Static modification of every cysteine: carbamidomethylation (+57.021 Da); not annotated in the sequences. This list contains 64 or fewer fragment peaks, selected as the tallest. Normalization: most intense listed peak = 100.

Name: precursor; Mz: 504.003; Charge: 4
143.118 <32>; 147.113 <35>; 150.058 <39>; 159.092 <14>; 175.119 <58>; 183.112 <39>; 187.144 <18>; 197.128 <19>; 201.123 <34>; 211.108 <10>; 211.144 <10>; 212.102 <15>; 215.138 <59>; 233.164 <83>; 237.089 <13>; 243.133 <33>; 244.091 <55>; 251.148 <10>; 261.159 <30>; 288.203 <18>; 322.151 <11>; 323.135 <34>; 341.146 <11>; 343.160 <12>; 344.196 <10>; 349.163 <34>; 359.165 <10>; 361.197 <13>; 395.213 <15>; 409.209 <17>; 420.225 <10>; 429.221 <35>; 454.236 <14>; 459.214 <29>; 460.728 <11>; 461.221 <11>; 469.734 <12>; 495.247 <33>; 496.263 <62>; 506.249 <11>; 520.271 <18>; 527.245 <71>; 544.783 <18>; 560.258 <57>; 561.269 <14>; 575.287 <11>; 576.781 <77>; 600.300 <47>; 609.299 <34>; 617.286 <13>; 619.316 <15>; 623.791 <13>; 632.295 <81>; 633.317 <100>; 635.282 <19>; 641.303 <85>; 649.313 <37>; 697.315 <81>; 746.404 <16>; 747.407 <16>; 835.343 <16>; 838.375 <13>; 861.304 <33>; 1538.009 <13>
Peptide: FLEGATIEVDQIHTHM(+15.99)R
Estimated probability: 0.99
Mods: oxidation on M16
Formula: C87H137N25O28S
Calculated mass: 2011.9786 Da
From protein: Transformation/transcription domain-associated protein (TRRAP, Q9Y4A5)
Position in protein: 1412-1428
Precursor neutral mass: 2011.983 Da
Order not shown by the fragments: F1-L2, E3-I7, Q11-I12
Labelled peaks: {"y1": 175.119, "TI-CO internal": 187.144, "TI-H2O internal": 197.128, "TI internal": 215.138, "a2": 233.164, "LE internal": 243.133, "DQ internal": 244.091, "IH internal": 251.148, "b2": 261.159, "y2": 322.151, "VDQ internal": 343.160, "y5²⁺": 349.163, "y3-CH4SO": 395.213, "y3": 459.214, "y7-H2O²⁺": 460.728, "y7-NH3²⁺": 461.221, "y7²⁺": 469.734, "y8-CH4SO²⁺": 495.247, "y4-CH4SO": 496.263, "y8²⁺": 527.245, "y9-CH4SO²⁺": 544.783, "y4": 560.258, "y9²⁺": 576.781, "y10-CH4SO²⁺": 609.299, "y10-H2O²⁺": 632.295, "y5-CH4SO": 633.317, "y10²⁺": 641.303, "y5": 697.315, "y6-CH4SO": 746.404}

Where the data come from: The biological material was derived from Homo sapiens. Sample details: strain: K562; treatment: none (nuclear proteome); extract: nuclear extract, FASP digest; method: label-free, SAX fractionation; fraction: SAX pH 5. Protein cleavage by trypsin. Ions fragmented via HCD.